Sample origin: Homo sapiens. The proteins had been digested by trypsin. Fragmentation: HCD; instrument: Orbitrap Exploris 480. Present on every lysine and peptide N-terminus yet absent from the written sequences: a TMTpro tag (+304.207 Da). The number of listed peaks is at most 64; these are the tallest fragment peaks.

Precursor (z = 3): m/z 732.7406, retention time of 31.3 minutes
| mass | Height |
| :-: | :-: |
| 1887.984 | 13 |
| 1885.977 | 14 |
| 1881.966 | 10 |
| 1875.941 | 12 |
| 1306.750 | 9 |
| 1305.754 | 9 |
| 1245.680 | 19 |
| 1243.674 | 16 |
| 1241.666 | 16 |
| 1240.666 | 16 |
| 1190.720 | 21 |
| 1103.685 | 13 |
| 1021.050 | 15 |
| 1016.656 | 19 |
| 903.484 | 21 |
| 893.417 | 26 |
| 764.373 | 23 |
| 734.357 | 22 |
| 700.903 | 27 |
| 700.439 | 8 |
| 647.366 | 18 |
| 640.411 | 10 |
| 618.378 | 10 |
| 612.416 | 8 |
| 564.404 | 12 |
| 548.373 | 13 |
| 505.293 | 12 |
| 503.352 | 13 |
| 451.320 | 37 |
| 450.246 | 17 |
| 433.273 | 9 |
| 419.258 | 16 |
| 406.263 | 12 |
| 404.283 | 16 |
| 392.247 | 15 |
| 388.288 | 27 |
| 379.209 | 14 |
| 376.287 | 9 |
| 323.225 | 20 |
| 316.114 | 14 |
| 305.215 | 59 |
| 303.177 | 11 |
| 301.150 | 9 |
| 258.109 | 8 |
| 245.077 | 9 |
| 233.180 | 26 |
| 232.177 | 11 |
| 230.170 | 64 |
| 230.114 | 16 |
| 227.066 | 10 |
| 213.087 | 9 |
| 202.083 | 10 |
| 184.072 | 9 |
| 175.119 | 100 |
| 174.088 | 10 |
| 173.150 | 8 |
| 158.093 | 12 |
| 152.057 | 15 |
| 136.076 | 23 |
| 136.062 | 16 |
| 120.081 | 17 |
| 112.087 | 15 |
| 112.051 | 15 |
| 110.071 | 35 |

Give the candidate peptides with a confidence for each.
* SQEDEISSPVNKVR (confidence 0.99)

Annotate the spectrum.
175.119 -> y1 | 1016.656 -> y6 | 1103.685 -> y7 | 1190.720 -> y8 | 392.247 -> b1 | 764.373 -> b4 | 893.417 -> b5 | 158.093 -> y1-17 | 112.087 -> imm(R-17) | 305.215 -> cleaved tag

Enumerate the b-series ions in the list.
b1, b4 and b5.

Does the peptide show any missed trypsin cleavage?
missed=1; after K12.

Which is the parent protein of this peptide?
Telomere-associated protein RIF1 (RIF1, Q5UIP0), residues 2189 to 2202.